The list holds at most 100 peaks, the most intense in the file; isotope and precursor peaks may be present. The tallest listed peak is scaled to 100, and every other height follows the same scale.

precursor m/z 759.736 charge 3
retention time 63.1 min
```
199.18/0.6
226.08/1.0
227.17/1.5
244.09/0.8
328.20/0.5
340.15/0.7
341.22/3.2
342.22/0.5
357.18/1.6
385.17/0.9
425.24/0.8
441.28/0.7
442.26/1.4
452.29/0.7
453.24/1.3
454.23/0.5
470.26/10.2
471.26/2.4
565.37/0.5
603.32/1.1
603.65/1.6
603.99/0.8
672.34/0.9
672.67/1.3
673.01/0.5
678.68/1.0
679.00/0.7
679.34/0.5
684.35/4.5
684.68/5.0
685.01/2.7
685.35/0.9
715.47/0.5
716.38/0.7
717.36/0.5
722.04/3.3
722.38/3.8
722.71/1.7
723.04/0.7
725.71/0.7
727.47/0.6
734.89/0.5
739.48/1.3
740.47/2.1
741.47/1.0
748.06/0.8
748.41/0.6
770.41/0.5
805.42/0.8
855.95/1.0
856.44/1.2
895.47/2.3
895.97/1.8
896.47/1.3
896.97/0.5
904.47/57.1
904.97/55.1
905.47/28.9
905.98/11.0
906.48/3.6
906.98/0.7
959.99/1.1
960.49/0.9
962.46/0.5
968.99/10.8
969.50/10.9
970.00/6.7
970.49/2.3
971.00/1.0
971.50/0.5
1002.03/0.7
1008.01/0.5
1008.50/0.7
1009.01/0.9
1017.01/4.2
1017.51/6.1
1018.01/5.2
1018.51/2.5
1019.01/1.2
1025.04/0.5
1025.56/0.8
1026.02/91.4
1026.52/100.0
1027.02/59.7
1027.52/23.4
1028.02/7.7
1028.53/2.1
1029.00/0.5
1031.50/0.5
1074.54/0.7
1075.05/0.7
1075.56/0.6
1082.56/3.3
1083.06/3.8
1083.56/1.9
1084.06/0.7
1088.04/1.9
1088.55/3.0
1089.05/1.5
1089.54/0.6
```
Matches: {"IINEPTAASLAYGLDSKKEEK": "90%"}
Elemental formula: C100H165N25O35
Monoisotopic mass: 2276.1900 Da
Intensity explained: 91%
Bonds covered: 7 of 20
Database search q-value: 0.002
Observed mass: 2276.186 Da
What each peak is: y6 at 748.41, y15 2+ at 805.42, y16 2+ at 855.95, y17 2+ at 904.47, y18 2+ at 968.99, y19 2+ at 1026.02, y19 3+ at 684.35, y20 2+ at 1082.56, y20 3+ at 722.04, b2 at 227.17, b3 at 341.22, b4 at 470.26, y17-H2O 2+ at 895.47, y18-H2O 2+ at 959.99, y19-H2O 2+ at 1017.01, y19-NH3 2+ at 1017.51, b4-NH3 at 453.24, a2 at 199.18, a4 at 442.26, int. NE-H2O at 226.08, int. NE at 244.09, int. INE at 357.18, b3 M+1 at 342.22, b4-NH3 M+1 at 454.23, b4 M+1 at 471.26, y19 3+ M+1 at 684.68, y19 3+ M+2 at 685.01, y19 3+ M+3 at 685.35, y20 3+ M+1 at 722.38, y20 3+ M+2 at 722.71, y20 3+ M+3 at 723.04, y17-H2O 2+ M+1 at 895.97, y17-H2O 2+ M+2 at 896.47, y17-H2O 2+ M+3 at 896.97, y17 2+ M+1 at 904.97, y17 2+ M+2 at 905.47, y17 2+ M+3 at 905.98, y18-H2O 2+ M+1 at 960.49, y18 2+ M+1 at 969.50, y18 2+ M+2 at 970.00, y18 2+ M+3 at 970.49, y19-NH3 2+ M+1 at 1018.01, y19-NH3 2+ M+2 at 1018.51, y19-NH3 2+ M+3 at 1019.01, y19 2+ M+1 at 1026.52, y19 2+ M+2 at 1027.02, y19 2+ M+3 at 1027.52, y20 2+ M+1 at 1083.06, y20 2+ M+2 at 1083.56, y20 2+ M+3 at 1084.06

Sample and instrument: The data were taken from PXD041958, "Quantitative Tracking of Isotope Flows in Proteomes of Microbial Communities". The enzyme used for digestion was trypsin. How were the spectra acquired? On LTQ Orbitrap Velos, using CID.